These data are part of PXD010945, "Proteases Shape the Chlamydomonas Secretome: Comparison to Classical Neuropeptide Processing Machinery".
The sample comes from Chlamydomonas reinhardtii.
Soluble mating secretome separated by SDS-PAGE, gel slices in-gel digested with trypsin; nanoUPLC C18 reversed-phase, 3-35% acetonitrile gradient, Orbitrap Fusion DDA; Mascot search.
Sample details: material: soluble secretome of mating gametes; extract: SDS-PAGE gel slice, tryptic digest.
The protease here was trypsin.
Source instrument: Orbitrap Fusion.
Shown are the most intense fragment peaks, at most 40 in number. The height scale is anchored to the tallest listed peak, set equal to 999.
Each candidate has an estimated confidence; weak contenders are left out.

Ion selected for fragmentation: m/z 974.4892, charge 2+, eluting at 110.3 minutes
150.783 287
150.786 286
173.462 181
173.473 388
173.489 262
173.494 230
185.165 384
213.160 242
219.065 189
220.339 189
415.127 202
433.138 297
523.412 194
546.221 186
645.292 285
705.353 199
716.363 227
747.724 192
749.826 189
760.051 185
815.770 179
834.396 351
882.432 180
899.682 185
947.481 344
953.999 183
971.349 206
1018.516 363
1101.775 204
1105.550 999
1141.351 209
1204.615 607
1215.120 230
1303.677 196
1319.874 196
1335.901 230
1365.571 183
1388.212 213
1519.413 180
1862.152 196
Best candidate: VLEGMDVVSALENTTVDR [90%]
Modifications: none; Calculated mass: 1946.9619 Da; Explained intensity: 41%; Cleavages seen: 8 of 17; Precursor neutral mass: 1946.964 Da; Order not fixed by the main ion series: V1-L2, E3-D6, N13-R18
Labelled peaks: 705.353 y6; 834.396 y7; 947.481 y8; 1018.516 y9; 1105.550 y10; 1204.615 y11; 1303.677 y12; 213.160 b2; 645.292 b6; 185.165 a2; 433.138 EGMD internal